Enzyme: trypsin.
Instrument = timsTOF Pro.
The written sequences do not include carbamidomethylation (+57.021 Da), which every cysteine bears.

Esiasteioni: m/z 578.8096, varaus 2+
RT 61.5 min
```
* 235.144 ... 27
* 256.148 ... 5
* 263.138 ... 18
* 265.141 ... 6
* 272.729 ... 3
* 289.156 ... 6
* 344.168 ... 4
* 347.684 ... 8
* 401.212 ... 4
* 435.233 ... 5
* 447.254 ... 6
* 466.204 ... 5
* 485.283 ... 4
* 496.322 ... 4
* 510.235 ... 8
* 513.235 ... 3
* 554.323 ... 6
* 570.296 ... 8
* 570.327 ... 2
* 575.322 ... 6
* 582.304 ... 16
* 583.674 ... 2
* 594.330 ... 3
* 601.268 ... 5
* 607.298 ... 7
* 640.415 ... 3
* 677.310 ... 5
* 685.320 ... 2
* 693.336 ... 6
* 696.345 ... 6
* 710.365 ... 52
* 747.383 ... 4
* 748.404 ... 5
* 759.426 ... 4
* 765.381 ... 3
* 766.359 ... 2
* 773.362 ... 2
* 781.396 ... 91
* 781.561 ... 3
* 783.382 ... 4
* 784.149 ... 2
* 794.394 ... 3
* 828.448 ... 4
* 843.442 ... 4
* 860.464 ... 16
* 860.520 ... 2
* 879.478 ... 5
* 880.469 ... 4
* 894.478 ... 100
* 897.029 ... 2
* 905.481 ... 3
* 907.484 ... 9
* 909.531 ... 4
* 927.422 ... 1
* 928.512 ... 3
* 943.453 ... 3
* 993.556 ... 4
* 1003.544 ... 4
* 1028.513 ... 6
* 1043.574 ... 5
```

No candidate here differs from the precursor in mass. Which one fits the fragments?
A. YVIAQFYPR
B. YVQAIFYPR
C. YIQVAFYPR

(A)

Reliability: confident, 99%
Peak annotations: y3 (435.233), y4 (582.304), y5 (710.365), y6 (781.396), y7 (894.478), y8 (993.556), b2 (263.138), b4 (447.254), b5 (575.322), y5-17 (693.336), a2 (235.144), parent-17^2+ (570.296), internal AQFY (510.235)